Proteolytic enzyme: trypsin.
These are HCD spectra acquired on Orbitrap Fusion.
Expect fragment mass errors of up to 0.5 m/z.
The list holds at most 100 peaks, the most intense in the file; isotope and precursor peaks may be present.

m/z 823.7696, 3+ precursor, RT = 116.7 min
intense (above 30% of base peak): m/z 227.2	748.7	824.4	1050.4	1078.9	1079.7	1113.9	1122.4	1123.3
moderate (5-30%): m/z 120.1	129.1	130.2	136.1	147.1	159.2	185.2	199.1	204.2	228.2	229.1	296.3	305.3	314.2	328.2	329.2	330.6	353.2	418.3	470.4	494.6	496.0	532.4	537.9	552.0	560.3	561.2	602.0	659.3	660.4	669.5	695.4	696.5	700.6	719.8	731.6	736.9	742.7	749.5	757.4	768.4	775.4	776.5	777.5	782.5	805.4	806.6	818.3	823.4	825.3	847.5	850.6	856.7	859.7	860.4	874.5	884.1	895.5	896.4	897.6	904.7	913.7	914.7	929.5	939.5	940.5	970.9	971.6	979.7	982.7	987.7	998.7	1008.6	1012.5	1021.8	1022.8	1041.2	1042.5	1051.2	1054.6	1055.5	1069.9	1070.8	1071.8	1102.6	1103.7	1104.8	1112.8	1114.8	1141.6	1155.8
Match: (+27.99)-VVSGGTDNHLFLVDLVDKNLTGK (0.85)
Elemental formula: C109H177N29O36; Calculated monoisotopic mass: 2468.2911 Da; Mass error: -1.7 ppm; Matched intensity: 39%; Precursor neutral mass: 2468.287 Da
Explained peaks: 120.1 -> immonium F; 129.1 -> y1-H2O; 147.1 -> y1; 204.2 -> y2; 227.2 -> b2; 305.3 -> y3; 314.2 -> b3; 353.2 -> b4-H2O; 418.3 -> y4; 532.4 -> y5; 552.0 -> y10^2+; 660.4 -> y6; 731.6 -> y13^2+; 748.7 -> y21^3+; 757.4 -> y7-H2O; 775.4 -> y7; 776.5 -> y7 M+1; 856.7 -> y15^2+; 874.5 -> y8; 895.5 -> b9; 913.7 -> y16^2+; 987.7 -> y9; 1012.5 -> y18-H2O^2+; 1021.8 -> y18^2+; 1050.4 -> y19^2+; 1078.9 -> y20^2+; 1102.6 -> y10; 1103.7 -> y10 M+1; 1122.4 -> y21^2+